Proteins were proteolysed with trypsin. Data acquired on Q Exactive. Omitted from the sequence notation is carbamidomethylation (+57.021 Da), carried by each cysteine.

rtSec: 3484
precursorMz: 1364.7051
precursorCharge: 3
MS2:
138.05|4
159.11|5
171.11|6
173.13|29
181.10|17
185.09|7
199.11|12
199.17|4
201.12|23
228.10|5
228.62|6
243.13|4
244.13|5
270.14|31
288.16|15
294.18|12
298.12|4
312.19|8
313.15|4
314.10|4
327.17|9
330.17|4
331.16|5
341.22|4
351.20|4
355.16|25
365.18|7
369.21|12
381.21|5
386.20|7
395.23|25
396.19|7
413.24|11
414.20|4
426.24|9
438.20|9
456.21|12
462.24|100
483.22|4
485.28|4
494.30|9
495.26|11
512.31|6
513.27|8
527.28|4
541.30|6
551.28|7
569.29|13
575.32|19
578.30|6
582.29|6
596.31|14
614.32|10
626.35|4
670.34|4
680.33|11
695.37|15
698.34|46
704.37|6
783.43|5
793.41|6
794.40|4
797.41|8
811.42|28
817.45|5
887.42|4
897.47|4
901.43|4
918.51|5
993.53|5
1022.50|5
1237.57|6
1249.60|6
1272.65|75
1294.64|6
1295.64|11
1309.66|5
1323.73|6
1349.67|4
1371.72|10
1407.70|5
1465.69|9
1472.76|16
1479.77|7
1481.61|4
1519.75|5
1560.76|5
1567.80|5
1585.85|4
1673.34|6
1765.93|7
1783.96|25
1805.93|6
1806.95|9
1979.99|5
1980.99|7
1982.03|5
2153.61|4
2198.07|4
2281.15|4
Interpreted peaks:
y3 365.18
y4 462.24
y5 575.32
y6 704.37
y7 817.45
y8 918.51
y11 1272.65
y12 1371.72
y13 1472.76
y14 1585.85
y16 1783.96
b2 201.12
b3 288.16
b13 1309.66
b15 1479.77
b20 1979.99
y16-H2O 1765.93
y21-H2O 2281.15
b3-H2O 270.14
b4-H2O 369.21
b5-H2O 426.24
b6-H2O 513.27
b7-H2O 614.32
a2 173.13
int. VA 171.11
int. PT-H2O 181.10
int. PS 185.09
int. PT 199.11
int. EL 243.13
int. SVG 244.13
int. LPT-H2O 294.18
int. LPT 312.19
int. SEL 330.17
int. SVGS 331.16
int. PEQ 355.16
int. NTVA 386.20
int. PTIT 413.24
int. NIAD 414.20
int. PEQT 456.21
int. PTITV 512.31
int. PEQTL 569.29
int. PEQTLE 698.34
b20 iso1 1980.99
Best candidate: SISVGSTVLDLNTVASNIADSELPTITVPEQTLEIPSMK and a sodium ion in place of a proton (+21.982 Da), position not fixed by the fragments [possible, 40%]